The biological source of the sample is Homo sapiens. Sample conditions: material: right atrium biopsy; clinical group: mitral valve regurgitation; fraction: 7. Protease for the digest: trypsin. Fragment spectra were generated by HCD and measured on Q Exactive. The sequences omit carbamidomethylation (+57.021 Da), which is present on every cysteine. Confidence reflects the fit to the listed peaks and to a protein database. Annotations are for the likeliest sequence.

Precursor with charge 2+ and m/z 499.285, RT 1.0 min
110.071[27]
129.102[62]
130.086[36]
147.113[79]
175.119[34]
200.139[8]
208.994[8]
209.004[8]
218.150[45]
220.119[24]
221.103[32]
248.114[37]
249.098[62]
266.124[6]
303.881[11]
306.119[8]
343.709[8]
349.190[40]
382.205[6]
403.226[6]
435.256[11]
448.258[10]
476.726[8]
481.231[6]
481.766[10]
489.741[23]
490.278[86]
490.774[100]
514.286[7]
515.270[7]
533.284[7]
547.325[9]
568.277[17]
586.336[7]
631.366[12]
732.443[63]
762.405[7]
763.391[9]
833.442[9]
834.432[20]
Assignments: {"147.113": "y1", "218.150": "y2", "349.190": "y3", "448.258": "y4", "547.325": "y5", "732.443": "y7", "435.256": "y8++", "266.124": "b2", "129.102": "y1-H2O", "130.086": "y1-NH3", "200.139": "y2-H2O", "248.114": "b2-H2O", "249.098": "b2-NH3", "306.119": "b3-NH3", "533.284": "b5-NH3", "631.366": "b6-H2O", "762.405": "b7-H2O", "763.391": "b7-NH3", "833.442": "b8-H2O", "834.432": "b8-NH3", "490.278": "precursor-H2O++", "490.774": "precursor-NH3++", "110.071": "imm(H)"}
Rank 1: QHGKVVMAK
Chance of being right: 99%
Could also be: -
Elemental formula: C43H76N14O11S
Matched intensity: 77%
From protein: Thioredoxin, mitochondrial (TXN2, Q99757)
Protein positions: 107-115
Organism: Homo sapiens
Measured neutral mass: 996.555 Da
Stretches of unproven order: G3-K4